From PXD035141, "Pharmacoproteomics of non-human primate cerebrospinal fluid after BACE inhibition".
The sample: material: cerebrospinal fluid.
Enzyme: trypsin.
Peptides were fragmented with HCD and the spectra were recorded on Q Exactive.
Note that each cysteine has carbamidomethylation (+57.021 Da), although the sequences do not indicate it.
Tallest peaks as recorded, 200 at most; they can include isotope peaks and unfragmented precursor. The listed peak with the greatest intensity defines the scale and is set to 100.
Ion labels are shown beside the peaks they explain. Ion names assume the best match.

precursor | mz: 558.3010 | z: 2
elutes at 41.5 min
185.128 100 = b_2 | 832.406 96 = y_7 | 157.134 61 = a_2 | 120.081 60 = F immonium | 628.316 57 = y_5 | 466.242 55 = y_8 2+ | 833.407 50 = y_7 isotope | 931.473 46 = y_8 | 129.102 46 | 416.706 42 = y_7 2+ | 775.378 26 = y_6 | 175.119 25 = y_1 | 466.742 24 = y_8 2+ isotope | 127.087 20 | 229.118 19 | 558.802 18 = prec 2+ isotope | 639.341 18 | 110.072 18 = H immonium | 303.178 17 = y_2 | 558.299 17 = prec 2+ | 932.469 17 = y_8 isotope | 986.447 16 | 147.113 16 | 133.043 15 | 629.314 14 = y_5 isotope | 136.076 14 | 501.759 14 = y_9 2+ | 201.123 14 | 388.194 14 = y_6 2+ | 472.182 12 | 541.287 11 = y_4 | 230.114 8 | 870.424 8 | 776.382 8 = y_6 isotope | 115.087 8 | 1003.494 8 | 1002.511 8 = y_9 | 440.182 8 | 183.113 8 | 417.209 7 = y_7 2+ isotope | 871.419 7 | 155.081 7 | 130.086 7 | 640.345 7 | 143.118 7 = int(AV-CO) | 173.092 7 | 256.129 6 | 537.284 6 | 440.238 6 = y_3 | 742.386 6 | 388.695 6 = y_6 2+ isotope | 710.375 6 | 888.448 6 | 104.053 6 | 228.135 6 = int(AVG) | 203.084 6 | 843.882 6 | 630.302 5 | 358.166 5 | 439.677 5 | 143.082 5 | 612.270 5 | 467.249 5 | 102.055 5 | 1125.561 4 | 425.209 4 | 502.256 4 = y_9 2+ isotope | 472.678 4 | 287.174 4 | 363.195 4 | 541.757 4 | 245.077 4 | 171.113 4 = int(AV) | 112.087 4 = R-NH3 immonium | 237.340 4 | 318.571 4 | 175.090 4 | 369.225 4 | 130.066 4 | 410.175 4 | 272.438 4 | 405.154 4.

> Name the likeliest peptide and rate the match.
* LAVGFSTHQR - 0.99

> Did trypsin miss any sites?
Missed cleavages: none.